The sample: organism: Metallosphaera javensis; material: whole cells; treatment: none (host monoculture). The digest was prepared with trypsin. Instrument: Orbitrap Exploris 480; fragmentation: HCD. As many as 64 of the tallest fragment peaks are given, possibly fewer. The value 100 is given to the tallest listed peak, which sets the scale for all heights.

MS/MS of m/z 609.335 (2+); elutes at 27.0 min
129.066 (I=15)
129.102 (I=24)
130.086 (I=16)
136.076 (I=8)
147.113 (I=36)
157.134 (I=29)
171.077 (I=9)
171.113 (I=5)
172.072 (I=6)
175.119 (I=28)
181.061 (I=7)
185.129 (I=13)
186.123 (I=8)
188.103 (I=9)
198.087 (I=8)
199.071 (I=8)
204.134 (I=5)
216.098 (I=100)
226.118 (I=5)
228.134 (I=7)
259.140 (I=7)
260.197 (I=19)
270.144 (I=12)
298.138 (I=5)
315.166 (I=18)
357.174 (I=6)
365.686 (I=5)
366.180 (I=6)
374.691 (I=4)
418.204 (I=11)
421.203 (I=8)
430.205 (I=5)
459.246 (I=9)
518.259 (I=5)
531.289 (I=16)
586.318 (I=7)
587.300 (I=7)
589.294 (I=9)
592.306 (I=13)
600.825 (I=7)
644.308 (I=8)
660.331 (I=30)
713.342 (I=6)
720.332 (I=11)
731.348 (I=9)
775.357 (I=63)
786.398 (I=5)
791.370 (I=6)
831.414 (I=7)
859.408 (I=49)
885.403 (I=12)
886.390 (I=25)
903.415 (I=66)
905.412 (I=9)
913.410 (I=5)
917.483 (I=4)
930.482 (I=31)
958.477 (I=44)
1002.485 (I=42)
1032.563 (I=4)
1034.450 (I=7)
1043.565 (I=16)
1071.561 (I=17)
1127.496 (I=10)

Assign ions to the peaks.
147.113 is y1+ +K, 260.197 is y2+ +I, 531.289 is y10++, 587.300 is b5+, 644.308 is b6+ +G, 731.348 is b7+ +S, 366.180 is b7++, 859.408 is b8+ +Q, 430.205 is b8++, 958.477 is b9+ +V, 1071.561 is b10+ +I, 129.102 is y1-H2O+, 130.086 is y1-NH3+, 1043.565 is y10-H2O+, 713.342 is b7-H2O+, 357.174 is b7-H2O++, 421.203 is b8-H2O++, 831.414 is a8+, 930.482 is a9+, 600.825 is parent-NH3++, 315.166 is int SQV

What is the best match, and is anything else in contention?
RMGEIGSQVIK (prob. 99%)

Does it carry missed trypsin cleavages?
The peptide has 1, after R1.